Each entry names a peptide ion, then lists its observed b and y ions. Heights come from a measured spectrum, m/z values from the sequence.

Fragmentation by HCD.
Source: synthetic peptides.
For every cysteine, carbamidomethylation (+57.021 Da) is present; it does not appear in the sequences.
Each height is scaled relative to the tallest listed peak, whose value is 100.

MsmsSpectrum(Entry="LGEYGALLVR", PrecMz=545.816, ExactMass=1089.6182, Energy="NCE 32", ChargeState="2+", m_z=np.array([171.11,175.12,274.19,300.16,387.27,396.24,463.22,500.36,571.39,591.28,628.41,704.36,791.48,920.52,977.54]), relInt=np.array([36,12,9,34,17,3,3,25,18,2,100,1,75,20,63]), ann=["b2","y1","y2","b3","y3","y7²⁺","b4","y4","y5","b6","y6","b7","y7","y8","y9"])

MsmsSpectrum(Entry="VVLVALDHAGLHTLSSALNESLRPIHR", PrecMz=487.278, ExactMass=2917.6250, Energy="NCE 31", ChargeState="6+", m_z=np.array([175.12,199.14,312.18,312.23,396.25,439.77,504.29,522.31,561.31,562.32,565.32,613.36,617.85,653.37,691.38,696.89,740.40,763.94,775.41,796.95,847.47]), relInt=np.array([44,49,3,11,16,59,41,23,100,22,5,3,18,13,10,19,61,5,5,25,22]), ann=["y1","b2","y2","b3","y6²⁺","y7²⁺","y8²⁺","y4","y9²⁺","b17³⁺","y15³⁺","b12²⁺","y10²⁺","y11²⁺","y19³⁺","y12²⁺","y13²⁺","b15²⁺","y21³⁺","y14²⁺","y15²⁺"])

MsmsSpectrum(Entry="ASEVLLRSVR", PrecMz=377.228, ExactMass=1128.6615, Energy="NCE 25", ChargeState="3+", m_z=np.array([159.08,175.12,259.16,274.19,288.12,315.71,361.22,372.25,387.19,421.78,486.30,517.32,529.82,630.40,743.49,842.56]), relInt=np.array([8,4,1,1,1,4,1,11,1,35,83,1,100,1,1,1]), ann=["b2","y1","y4²⁺","y2","b3","y5²⁺","y3","y6²⁺","b4","y7²⁺","y8²⁺","y4","y9²⁺","y5","y6","y7"])

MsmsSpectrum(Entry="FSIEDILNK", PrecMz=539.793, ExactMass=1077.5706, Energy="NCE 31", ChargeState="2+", m_z=np.array([147.11,235.11,244.17,261.16,374.24,422.74,466.26,487.32,602.35,731.39,844.48,931.51]), relInt=np.array([58,60,27,53,29,13,7,14,45,98,100,84]), ann=["y1","b2","y4²⁺","y2","y3","y7²⁺","y8²⁺","y4","y5","y6","y7","y8"])

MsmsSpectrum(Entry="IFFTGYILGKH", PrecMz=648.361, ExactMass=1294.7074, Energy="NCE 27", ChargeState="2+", m_z=np.array([156.08,261.16,284.17,341.19,365.72,394.23,408.23,444.75,454.28,509.28,518.28,566.30,567.36,591.82,729.36,730.42,787.45,842.44,888.49,955.53,1012.55,1035.56,1140.65,1182.63]), relInt=np.array([41,100,4,22,1,3,14,8,18,13,55,2,11,39,5,7,27,4,33,2,1,55,1,8]), ann=["y1","b2","y2","y3","y6²⁺","y7²⁺","b3","y8²⁺","y4","b4","y9²⁺","b5","y5","y10²⁺","b6","y6","y7","b7","y8","b8","b9","y9","b10","y10"])

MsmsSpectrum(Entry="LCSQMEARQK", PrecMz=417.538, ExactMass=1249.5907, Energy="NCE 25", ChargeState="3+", m_z=np.array([147.11,251.66,274.12,316.18,381.70,431.27,445.73,489.25,502.31,569.26,620.25,631.35,762.39,890.45,977.48]), relInt=np.array([2,4,11,1,3,2,4,75,7,100,1,9,11,2,1]), ann=["y1","y4²⁺","b2","y5²⁺","y6²⁺","y3","y7²⁺","y8²⁺","y4","y9²⁺","b5","y5","y6","y7","y8"])

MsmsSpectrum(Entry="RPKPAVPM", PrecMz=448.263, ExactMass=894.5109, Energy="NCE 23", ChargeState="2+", m_z=np.array([150.06,247.11,254.16,325.21,346.18,373.74,382.26,514.27,550.35,642.36,649.41,739.42]), relInt=np.array([1,93,2,5,1,10,1,1,2,1,100,1]), ann=["y1","y2","b2","b6²⁺","y3","b7²⁺","b3","y5","b5","y6","b6","y7"])

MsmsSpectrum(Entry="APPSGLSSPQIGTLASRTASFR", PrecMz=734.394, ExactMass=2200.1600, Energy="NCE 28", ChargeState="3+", m_z=np.array([169.10,175.12,523.29,583.82,697.35,752.92,796.43,839.95,896.49,896.98,925.00,968.52,1017.04]), relInt=np.array([29,6,7,5,10,33,29,66,9,10,32,35,100]), ann=["b2","y1","b6","y11²⁺","b8","y14²⁺","y15²⁺","y16²⁺","y17²⁺","b19²⁺","y18²⁺","y19²⁺","y20²⁺"])